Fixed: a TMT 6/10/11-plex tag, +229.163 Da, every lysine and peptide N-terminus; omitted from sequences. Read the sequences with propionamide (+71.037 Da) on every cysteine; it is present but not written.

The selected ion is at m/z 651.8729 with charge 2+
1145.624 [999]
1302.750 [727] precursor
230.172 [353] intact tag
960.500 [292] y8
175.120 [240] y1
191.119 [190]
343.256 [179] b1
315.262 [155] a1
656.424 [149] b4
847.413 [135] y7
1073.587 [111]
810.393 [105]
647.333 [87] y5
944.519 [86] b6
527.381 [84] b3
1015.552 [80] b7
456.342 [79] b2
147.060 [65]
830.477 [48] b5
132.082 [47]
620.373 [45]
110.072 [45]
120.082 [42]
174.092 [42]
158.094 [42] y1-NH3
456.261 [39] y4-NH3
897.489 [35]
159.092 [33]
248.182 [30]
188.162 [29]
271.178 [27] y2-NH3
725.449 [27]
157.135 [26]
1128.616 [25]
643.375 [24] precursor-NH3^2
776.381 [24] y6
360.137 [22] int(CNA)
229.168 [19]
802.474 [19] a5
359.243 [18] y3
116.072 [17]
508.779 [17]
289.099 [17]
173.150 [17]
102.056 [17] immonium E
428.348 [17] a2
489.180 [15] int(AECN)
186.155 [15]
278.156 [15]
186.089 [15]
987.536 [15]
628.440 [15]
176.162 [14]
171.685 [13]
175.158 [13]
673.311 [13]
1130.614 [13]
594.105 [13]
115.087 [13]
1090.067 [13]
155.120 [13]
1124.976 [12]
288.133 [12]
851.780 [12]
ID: IIAECNAIR
Probability: 0.99
Modifications: only the fixed ones; Calculated mass: 1301.7328 Da; Mass error: -1.2 ppm; Backbone bonds with an ion: 8 of 8; Protein match: Catenin alpha-3 (Ctnna3, Q65CL1); Residues: 328-336; Taxon: Mus musculus; Residues whose order the peaks leave open: none

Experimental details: Species: Mus musculus. Sample details: material: brain myelin; mixed conditions: wild type and FA2H knockout at 6, 13 and 17 months. The proteins underwent trypsin digestion. Measurements were performed with LTQ Orbitrap Velos as the instrument. Charge deconvolution was applied to those fragments whose charge was readable.